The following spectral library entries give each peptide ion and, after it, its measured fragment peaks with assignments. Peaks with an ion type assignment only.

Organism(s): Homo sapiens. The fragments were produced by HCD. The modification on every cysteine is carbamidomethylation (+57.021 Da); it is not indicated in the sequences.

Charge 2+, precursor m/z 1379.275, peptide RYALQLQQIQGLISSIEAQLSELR
101.07[1] [imm Q],136.08[2] [imm Y],157.11[3] [y1-H2O],158.09[1] [y1-NH3]
175.12[18] [y1],235.11[3] [int YA],242.15[6] [int LQ],288.20[19] [y2]
320.17[2] [b2],348.19[1] [int YAL],370.21[2] [int QLQ],476.25[4] [int YALQ]
600.34[1] [y5-NH3],617.36[1] [y5],632.35[2] [b5],745.43[5] [b6]
816.46[23] [y7],873.49[3] [b7],1001.55[4] [b8],1114.64[4] [b9]
1145.62[3] [y10],1232.65[4] [y11],1242.69[5] [b10],1299.73[1] [b11]
1345.73[3] [y12],1370.26[30] [parent-H2O++],1370.76[100] [parent-NH3++],1412.80[3] [b12]
1497.88[2] [a13],1515.83[4] [y14],1525.89[6] [b13],1612.92[1] [b14]
1643.89[3] [y15],1813.03[2] [b16],1942.08[6] [b17]
Reliability: 99%

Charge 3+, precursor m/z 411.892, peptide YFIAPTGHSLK
110.07[4] [imm H],120.08[45] [imm F],129.10[9] [y1-H2O],130.09[7] [y1-NH3]
136.08[100] [imm Y],141.10[2] [int AP-CO],147.11[9] [y1],157.13[14] [int IA-CO]
169.10[2] [int AP],185.13[6] [int IA],195.09[2] [int GH],225.10[3] [int HS]
233.16[22] [int FI-CO],261.16[13] [int FI],282.12[3] [int GHS],283.14[56] [a2]
311.14[16] [b2],312.68[4] [y6-H2O++],347.23[7] [y3],361.20[3] [y7-H2O++]
370.21[79] [y7++],383.17[3] [int TGHS],393.19[3] [int PTGH],405.73[12] [y8++]
480.22[7] [int PTGHS],484.29[4] [y4],541.31[21] [y5],593.30[6] [int PTGHSL]
624.34[4] [y6-H2O],642.36[32] [y6],721.40[10] [y7-H2O],739.41[48] [y7]
810.44[23] [y8]
Reliability: 99%

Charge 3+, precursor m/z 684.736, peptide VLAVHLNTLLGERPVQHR
110.07[48] [imm H],169.13[7] [int PV-CO],175.12[53] [y1],185.13[4] [int LA]
185.17[55] [a2],197.13[5] [int PV],213.16[83] [b2],223.16[8] [int HL-CO]
237.14[7] [int VH],251.15[18] [int HL],284.20[54] [b3],308.17[17] [int AVH]
312.18[4] [y2],396.74[6] [y6++],421.26[4] [int LAVH],489.77[4] [y8++]
520.33[8] [b5],614.02[7] [y16+++],636.36[30] [y5],651.71[8] [y17+++]
653.38[14] [y11++],701.88[13] [y12-NH3++],710.40[78] [y12++],757.94[5] [y13-H2O++]
758.43[7] [y13-NH3++],766.94[100] [y13++],826.46[5] [y14-H2O++],826.96[17] [y14-NH3++]
835.47[93] [y14++],885.01[8] [y15++],920.52[45] [y16++],961.50[31] [y8-NH3]
1074.58[7] [y9-NH3]
Reliability: 99%

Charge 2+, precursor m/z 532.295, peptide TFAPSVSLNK
74.06[11] [a1],84.08[3] [imm K-NH3],86.10[39] [imm L/I],87.06[2] [imm N]
120.08[36] [imm F],129.10[11] [y1-H2O],141.10[4] [int AP-CO],147.11[3] [y1]
169.10[3] [int AP],201.12[2] [int SL],221.13[100] [a2],249.12[62] [b2]
256.13[2] [int APS],261.16[10] [y2],320.16[8] [b3],372.72[30] [y7++]
374.24[3] [y3],461.27[11] [y4],647.37[10] [y6],744.42[49] [y7]
815.46[29] [y8]
Reliability: 99%